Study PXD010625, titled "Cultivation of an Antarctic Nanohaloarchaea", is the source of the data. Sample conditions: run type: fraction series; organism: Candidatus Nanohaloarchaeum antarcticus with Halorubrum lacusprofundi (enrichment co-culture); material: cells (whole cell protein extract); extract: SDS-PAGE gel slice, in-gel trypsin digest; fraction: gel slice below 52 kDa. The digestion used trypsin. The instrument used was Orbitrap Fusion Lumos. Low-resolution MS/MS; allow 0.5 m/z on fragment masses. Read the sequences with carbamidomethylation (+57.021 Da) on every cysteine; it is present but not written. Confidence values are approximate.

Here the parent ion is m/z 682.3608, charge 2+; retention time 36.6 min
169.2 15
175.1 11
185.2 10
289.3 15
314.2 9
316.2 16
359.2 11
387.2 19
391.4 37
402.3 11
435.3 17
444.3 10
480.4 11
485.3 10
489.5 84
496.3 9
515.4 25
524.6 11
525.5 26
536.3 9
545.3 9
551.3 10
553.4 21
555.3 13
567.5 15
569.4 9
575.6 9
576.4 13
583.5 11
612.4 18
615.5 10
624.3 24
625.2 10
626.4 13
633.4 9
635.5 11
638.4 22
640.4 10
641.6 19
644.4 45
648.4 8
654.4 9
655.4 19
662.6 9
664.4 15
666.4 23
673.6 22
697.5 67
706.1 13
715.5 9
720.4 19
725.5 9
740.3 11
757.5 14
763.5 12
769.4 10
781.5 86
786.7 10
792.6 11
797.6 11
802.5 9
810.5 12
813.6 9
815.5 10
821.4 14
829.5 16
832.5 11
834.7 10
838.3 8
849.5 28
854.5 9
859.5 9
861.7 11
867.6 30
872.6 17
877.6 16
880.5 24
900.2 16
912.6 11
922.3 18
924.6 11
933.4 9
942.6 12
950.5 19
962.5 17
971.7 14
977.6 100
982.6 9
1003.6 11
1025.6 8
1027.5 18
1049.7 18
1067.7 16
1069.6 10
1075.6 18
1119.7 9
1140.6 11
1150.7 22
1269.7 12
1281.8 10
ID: (-17.03)-QFGAPVHELLGGR - 99%
PTMs: cyclisation to pyroglutamate on the N-terminus; Formula: C62H94N18O17; Monoisotopic mass: 1362.7044 Da; Precursor error: +1.9 ppm; Explained intensity: 36%; Backbone bonds with an ion: 10 of 12; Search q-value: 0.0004; Order not fixed by the main ion series: Q1-F2
Peak assignments: 175.1 -> y1, 316.2 -> b3, 359.2 -> a4, 387.2 -> b4, 391.4 -> y7^2, 402.3 -> y4, 489.5 -> y9^2, 515.4 -> y5, 553.4 -> y11^2, 626.4 -> y6-H2O, 644.4 -> y6, 673.6 -> precursor-H2O^2, 720.4 -> b7, 781.5 -> y7, 849.5 -> b8, 880.5 -> y8, 962.5 -> b9, 977.6 -> y9, 1075.6 -> b10